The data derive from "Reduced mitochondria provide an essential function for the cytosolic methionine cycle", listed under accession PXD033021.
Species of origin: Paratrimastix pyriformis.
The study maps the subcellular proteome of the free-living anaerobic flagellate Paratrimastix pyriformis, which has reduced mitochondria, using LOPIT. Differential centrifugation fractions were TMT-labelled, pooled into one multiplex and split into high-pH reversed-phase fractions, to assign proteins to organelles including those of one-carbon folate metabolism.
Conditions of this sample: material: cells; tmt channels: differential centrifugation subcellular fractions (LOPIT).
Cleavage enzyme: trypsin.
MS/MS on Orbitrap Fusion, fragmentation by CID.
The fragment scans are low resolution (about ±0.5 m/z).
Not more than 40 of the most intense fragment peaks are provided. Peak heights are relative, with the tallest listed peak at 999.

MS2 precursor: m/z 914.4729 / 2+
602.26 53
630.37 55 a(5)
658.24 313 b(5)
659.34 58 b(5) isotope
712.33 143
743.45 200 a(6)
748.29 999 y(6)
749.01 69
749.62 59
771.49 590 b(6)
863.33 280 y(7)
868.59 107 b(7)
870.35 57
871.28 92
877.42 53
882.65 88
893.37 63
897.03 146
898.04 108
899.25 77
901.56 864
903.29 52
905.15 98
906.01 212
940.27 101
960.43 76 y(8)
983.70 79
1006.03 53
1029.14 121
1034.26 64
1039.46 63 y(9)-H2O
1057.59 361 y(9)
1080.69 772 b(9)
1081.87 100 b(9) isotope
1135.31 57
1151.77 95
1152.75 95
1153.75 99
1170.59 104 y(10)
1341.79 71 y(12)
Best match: [TMT6plex]-ASVGNLPPN[Deamidated]GWAC[Carbamidomethyl]VR
Certainty: fairly high
Elemental formula: C77[13C]4H127N22[15N]O23S; Calculated mass: 1826.9300 Da; Error: +0.7 ppm; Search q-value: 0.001; Measured neutral mass: 1826.931 Da